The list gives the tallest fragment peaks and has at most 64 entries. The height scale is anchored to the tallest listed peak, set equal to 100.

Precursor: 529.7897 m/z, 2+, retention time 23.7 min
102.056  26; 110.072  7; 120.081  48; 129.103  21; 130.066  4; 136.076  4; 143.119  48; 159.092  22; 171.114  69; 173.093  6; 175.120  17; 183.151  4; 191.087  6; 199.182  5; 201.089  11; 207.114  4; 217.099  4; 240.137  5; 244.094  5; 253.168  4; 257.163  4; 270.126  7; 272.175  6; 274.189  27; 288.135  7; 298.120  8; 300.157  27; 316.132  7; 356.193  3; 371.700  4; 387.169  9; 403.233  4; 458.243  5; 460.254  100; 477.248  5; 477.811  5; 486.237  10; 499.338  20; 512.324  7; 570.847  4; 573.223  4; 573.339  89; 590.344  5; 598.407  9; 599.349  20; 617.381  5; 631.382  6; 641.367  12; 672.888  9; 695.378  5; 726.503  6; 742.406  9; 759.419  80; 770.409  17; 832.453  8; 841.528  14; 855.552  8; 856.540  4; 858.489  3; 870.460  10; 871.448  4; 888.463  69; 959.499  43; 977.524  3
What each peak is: {"175.120": "y1 +R", "274.189": "y2 +V", "403.233": "y3 +E", "460.254": "y4 +G", "573.339": "y5 +I", "759.419": "y6 +W", "888.463": "y7 +E", "959.499": "y8 +A", "171.114": "b2 +VA", "300.157": "b3 +E", "486.237": "b4 +W", "257.163": "y2-17", "371.700": "y6-17^2", "143.119": "a2", "458.243": "a4", "173.093": "int(AE-28)", "201.089": "int(AE)", "288.135": "int(EW-28)", "298.120": "int(EW-18)", "316.132": "int(EW)", "387.169": "int(AEW)", "102.056": "imm E", "159.092": "imm W"}
Rank 1: VAEWIGEVR
Conf.: secure
Mods: none
Elemental formula: C48H75N13O14
Calculated mass: 1057.5556 Da
Mass error: +8.7 ppm
Bond coverage: 8 of 8
Species: Acididesulfobacillus acetoxydans
Measured neutral mass: 1057.565 Da
Order taken from the database: none
Apparently also in the isolation window: LRLEEEFGGEVEKVPVKR (4+, m/z 529.30): y4 499.338, b4 512.324, y5 598.407, b5 641.367, y6 726.503, b6 770.409

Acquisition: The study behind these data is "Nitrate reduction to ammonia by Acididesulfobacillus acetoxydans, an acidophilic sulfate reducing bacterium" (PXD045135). The sample was taken from Acididesulfobacillus acetoxydans. Conditions of this sample: strain: DSM 29876; material: cells; medium: anoxic basal medium with glycerol and yeast extract; time: mid-exponential phase; treatment: nitrate as electron acceptor (20 mM nitrate). Cleaved with trypsin. The instrument was Orbitrap Exploris 480, and the fragmentation method was HCD.